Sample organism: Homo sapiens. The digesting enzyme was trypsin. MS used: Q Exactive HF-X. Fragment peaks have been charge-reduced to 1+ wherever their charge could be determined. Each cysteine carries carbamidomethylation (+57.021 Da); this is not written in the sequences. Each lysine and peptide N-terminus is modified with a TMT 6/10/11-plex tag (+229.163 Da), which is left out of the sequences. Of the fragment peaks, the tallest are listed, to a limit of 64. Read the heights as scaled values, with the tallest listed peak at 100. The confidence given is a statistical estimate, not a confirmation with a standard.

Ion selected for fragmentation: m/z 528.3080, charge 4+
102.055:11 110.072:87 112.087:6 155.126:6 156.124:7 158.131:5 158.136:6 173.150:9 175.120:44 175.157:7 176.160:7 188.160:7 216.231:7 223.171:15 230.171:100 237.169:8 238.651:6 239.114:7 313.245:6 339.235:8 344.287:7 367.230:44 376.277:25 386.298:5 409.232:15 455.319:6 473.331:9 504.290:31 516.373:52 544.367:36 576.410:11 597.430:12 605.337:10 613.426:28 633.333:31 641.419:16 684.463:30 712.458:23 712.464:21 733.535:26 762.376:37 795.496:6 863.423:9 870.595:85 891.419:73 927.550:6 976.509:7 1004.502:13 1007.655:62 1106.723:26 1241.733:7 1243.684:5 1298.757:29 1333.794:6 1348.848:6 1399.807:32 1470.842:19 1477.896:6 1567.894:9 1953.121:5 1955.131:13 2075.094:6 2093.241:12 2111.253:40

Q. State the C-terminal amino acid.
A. Lysine, i.e. K.

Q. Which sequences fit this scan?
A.
  HHEEEIVHHKK - very strong, 99%

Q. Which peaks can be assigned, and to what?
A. 102.055 imm E; 110.072 imm H; 230.171 intact tag; 339.235 a1; 367.230 b1; 376.277 y1; 504.290 b2; 605.337 a3; 633.333 b3; 733.535 y2; 762.376 b4; 863.423 a5; 870.595 y3; 891.419 b5; 976.509 a6; 1004.502 b6; 1007.655 y4; 1106.723 y5; 1348.848 y7; 1477.896 y8

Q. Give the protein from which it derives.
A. ATPase inhibitor, mitochondrial (ATP5IF1, Q9UII2), residues 73 to 83.

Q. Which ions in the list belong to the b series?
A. b1, b2, b3, b4, b5 and b6.

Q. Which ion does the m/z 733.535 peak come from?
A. The peak at m/z 733.535 is y2: the last 2 residues (KK), charge 1+.

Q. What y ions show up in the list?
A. y1, y2, y3, y4, y5, y7 and y8.